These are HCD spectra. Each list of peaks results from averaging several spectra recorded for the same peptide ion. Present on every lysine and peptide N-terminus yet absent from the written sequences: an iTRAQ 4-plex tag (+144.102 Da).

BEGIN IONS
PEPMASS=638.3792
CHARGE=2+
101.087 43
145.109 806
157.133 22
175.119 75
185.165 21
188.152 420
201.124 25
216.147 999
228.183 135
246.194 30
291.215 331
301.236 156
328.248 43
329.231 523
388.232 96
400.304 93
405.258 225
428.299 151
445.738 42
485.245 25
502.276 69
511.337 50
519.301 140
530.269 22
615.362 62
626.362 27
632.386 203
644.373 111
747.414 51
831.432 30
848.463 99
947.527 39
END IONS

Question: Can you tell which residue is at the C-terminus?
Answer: K (lysine).

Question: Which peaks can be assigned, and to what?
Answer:
mz,ion
291.215,y1 +K
405.258,y2 +N
519.301,y3 +N
632.386,y4 +L
747.414,y5 +D
848.463,y6 +T
947.527,y7 +V
216.147,b1 +A
329.231,b2 +I
428.299,b3 +V
644.373,b5 +TD
388.232,y2-NH3
502.276,y3-NH3
615.362,y4-NH3
831.432,y6-NH3
511.337,b4-H2O
626.362,b5-H2O
188.152,a1
301.236,a2
400.304,a3
201.124,internal-VT
145.109,cleaved tag

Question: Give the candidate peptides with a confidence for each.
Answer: AIVTDLNNK, 0.99

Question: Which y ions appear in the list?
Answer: y1, y2, y3, y4, y5, y6 and y7.

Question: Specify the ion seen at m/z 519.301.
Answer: m/z 519.301, ion y3, the last 3 residues (NNK), charge 1+.

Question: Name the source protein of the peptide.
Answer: Large ribosomal subunit protein uL4c (RPL4, O50061), residues 86 to 94.